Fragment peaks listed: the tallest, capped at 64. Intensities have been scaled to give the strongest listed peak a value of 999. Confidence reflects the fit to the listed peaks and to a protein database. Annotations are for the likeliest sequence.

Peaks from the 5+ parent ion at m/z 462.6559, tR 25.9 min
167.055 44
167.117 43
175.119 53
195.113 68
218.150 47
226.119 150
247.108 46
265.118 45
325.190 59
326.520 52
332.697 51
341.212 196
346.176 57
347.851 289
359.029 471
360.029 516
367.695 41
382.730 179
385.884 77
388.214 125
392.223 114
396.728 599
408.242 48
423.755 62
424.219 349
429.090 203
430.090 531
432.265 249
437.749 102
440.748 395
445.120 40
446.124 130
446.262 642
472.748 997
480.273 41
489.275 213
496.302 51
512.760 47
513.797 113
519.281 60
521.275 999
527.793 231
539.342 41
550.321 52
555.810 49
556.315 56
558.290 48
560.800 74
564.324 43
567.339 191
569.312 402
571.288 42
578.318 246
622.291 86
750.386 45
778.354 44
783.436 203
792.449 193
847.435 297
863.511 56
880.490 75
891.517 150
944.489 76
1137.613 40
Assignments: 167.12 internal PP-CO | 195.11 internal PP | 218.15 y2 | 226.12 internal PQ | 247.11 internal YT-H2O | 265.12 internal YT | 325.19 internal PQV | 332.70 b6^2+ | 347.85 y9^3+ | 385.88 b10^3+ | 388.21 b7-NH3^2+ | 392.22 y7-CH4SO^2+ | 396.73 b7^2+ | 424.22 y7^2+ | 437.75 b8-NH3^2+ | 440.75 y8-CH4SO^2+ | 446.26 b8^2+ | 472.75 y8^2+ | 489.28 y9-CH4SO^2+ | 496.30 b4 | 512.76 y9-NH3^2+ | 519.28 b9-NH3^2+ | 521.28 y9^2+ | 527.79 b9^2+ | 539.34 a5 | 558.29 y5-CH4SO | 567.34 b5 | 569.31 b10-H2O^2+ | 578.32 b10^2+ | 622.29 y5 | 750.39 y6 | 783.44 y7-CH4SO | 792.45 b7 | 847.44 y7 | 880.49 y8-CH4SO | 891.52 b8 | 944.49 y8 | 1137.61 b10-H2O
Sequence: GRPK(cam)APQVYTIPPPKEQM(ox)AK
Estimated probability: 40%
Other contenders: (cam)-GRPKAPQVYTIPPPKEQM(ox)AK, probability 35%
Observed mass: 2308.243 Da

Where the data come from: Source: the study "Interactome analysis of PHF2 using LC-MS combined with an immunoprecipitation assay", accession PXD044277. Sample species: Homo sapiens. Conditions of this sample: strain: HepG2; material: cells; genotype: overexpression of Flag/SBP-tagged PHF2; extract: anti-Flag affinity pull-down; treatment: bait: Flag/SBP-PHF2. Digestion protease: trypsin. The fragmentation method was HCD, and the measurements were made on Q Exactive.